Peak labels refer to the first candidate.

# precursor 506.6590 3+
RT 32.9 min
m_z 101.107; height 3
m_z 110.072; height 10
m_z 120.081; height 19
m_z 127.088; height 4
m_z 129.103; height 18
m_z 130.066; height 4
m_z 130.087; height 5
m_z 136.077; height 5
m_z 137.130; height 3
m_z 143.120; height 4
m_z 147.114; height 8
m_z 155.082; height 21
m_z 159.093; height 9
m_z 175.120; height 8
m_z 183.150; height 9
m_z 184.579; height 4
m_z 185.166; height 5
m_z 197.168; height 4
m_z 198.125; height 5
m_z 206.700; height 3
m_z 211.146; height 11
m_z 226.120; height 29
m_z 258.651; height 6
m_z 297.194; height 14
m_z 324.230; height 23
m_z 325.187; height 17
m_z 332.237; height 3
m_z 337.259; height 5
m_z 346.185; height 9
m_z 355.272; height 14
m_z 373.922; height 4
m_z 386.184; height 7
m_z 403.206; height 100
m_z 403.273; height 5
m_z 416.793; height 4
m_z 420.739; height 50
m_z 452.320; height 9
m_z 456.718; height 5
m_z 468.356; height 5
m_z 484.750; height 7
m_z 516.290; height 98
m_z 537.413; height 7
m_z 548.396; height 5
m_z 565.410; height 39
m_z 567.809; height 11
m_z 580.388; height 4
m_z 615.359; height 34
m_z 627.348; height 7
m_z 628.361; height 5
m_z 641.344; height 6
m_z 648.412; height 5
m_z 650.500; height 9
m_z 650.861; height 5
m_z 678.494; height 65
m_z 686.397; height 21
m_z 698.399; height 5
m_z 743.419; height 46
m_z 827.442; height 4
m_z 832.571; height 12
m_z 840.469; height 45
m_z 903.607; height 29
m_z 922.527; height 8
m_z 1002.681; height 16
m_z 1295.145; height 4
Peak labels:
* 101.107 = a1
* 127.088 = int PG-CO
* 155.082 = int PG
* 175.120 = y1
* 183.150 = int LP-CO
* 211.146 = int LP
* 226.120 = int PGA
* 258.651 = y5^2+
* 324.230 = int LLP
* 325.187 = int PGAV
* 337.259 = b3-H2O
* 346.185 = y3
* 355.272 = b3
* 386.184 = y4-NH3
* 403.206 = y4
* 416.793 = b8^2+
* 420.739 = y9^2+
* 452.320 = b4
* 516.290 = y5
* 537.413 = a5
* 565.410 = b5
* 615.359 = y6
* 650.500 = a6
* 678.494 = b6
* 686.397 = y7
* 743.419 = y8
* 832.571 = b8
* 840.469 = y9
* 903.607 = b9
* 1002.681 = b10
Best candidate: KLLPLLPGAVIGNGR (99%)
Formula: C70H124N20O17; Monoisotopic mass: 1516.9453 Da; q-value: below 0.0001; Source protein: Oligosaccharide amylase (SAMN02745219_01329, A0A1M6EYI8); Protein positions: 4-18; Measured neutral mass: 1516.955 Da; Order taken from the database: K1-L3, N13-G14

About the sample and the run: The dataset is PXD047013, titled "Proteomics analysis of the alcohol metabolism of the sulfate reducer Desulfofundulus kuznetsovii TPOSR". The sample under study is from Desulfofundulus sp. TPOSR. The proteins had been digested by trypsin. Setup: Orbitrap Exploris 480, HCD.